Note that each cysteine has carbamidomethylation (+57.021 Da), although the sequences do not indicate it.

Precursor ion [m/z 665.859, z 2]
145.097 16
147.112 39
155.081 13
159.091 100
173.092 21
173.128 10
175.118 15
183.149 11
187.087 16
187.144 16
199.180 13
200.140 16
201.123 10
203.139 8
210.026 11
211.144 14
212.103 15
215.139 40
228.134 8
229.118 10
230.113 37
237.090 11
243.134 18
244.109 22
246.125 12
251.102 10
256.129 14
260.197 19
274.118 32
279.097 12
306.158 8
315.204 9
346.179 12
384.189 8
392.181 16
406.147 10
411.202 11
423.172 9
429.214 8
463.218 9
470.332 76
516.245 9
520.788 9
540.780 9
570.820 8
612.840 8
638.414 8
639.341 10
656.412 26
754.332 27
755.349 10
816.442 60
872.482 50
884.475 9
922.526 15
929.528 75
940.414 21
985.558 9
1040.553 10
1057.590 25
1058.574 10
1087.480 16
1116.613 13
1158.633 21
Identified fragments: 147.112 (y1 +K), 260.197 (y2 +L), 470.332 (y4 +PL), 656.412 (y5 +W), 816.442 (y6 +C), 929.528 (y7 +L), 1057.590 (y8 +Q), 1158.633 (y9 +T), 173.092 (b2 +AT), 1040.553 (y8-NH3), 520.788 (y8-NH3^2), 570.820 (y9-H2O^2), 155.081 (b2-H2O), 256.129 (b3-H2O), 384.189 (b4-H2O), 145.097 (a2), 183.149 (internal PL-CO), 211.144 (internal PL), 212.103 (internal TQ-H2O), 230.113 (internal TQ), 159.091 (W immonium)
Top candidate: ATTQLCWPLLK, 99%
Mods: only the fixed ones
Formula: C61H99N15O16S
Monoisotopic mass: 1329.7115 Da
Backbone bonds with an ion: 8 of 10
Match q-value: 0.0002
Measured neutral mass: 1329.703 Da
Order not shown by the fragments: A1-T2, P8-L9

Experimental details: This sample is of Cricetulus griseus origin. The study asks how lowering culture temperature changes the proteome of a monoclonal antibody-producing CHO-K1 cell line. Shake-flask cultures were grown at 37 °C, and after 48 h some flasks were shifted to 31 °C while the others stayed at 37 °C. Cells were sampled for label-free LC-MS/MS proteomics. Recorded for this sample: strain: CHO-K1 (monoclonal antibody producing); material: cells; medium: SFM-II; treatment: temperature shift to 31 °C. Digestion: trypsin. Note that the data were acquired on Orbitrap Eclipse with HCD fragmentation.